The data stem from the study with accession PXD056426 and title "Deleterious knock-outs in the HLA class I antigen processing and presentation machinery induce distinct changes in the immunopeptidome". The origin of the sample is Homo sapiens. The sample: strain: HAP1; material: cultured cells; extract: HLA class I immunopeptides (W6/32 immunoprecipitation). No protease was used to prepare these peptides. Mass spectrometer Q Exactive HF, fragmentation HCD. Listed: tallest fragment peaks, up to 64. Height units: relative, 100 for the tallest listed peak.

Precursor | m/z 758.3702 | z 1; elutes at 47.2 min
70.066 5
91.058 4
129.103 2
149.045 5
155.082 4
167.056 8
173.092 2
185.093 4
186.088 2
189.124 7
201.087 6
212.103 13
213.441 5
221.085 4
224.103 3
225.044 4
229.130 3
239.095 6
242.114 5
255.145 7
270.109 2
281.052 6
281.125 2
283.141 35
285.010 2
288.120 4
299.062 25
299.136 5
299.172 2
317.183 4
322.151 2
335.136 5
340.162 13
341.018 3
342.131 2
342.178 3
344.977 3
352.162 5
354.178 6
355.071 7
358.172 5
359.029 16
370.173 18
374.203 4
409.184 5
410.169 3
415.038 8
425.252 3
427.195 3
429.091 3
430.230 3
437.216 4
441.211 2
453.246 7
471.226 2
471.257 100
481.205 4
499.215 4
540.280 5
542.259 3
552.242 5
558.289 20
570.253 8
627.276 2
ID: AESPGGAGL (99%)
Mods: none | Calculated monoisotopic mass: 757.3606 Da | Bonds covered: 7 of 8 | From protein: Putative transmembrane protein INAFM1 (INAFM1, C9JVW0) | Residues: 11-19 | Observed mass: 757.363 Da | Residues the ladder does not order: A1-E2
Fragment ions:
70.066 5 immonium P
91.058 4 none
129.103 2 none
149.045 5 none
155.082 4 none
167.056 8 none
173.092 2 a2
185.093 4 none
186.088 2 int. GGA
189.124 7 y2
201.087 6 b2
212.103 13 int. PGG
213.441 5 none
221.085 4 none
224.103 3 int. SPG-18
225.044 4 none
229.130 3 none
239.095 6 none
242.114 5 int. SPG
255.145 7 none
270.109 2 none
281.052 6 none
281.125 2 none
283.141 35 int. PGGA
285.010 2 none
288.120 4 b3
299.062 25 none
299.136 5 int. SPGG
299.172 2 y4-18
317.183 4 y4
322.151 2 none
335.136 5 none
340.162 13 int. PGGAG
341.018 3 none
342.131 2 none
342.178 3 none
344.977 3 none
352.162 5 none
354.178 6 none
355.071 7 none
358.172 5 none
359.029 16 none
370.173 18 none
374.203 4 y5
409.184 5 none
410.169 3 none
415.038 8 none
425.252 3 none
427.195 3 none
429.091 3 none
430.230 3 none
437.216 4 none
441.211 2 none
453.246 7 none
471.226 2 none
471.257 100 y6
481.205 4 b6-18
499.215 4 b6
540.280 5 y7-18
542.259 3 a7
552.242 5 b7-18
558.289 20 y7
570.253 8 b7
627.276 2 b8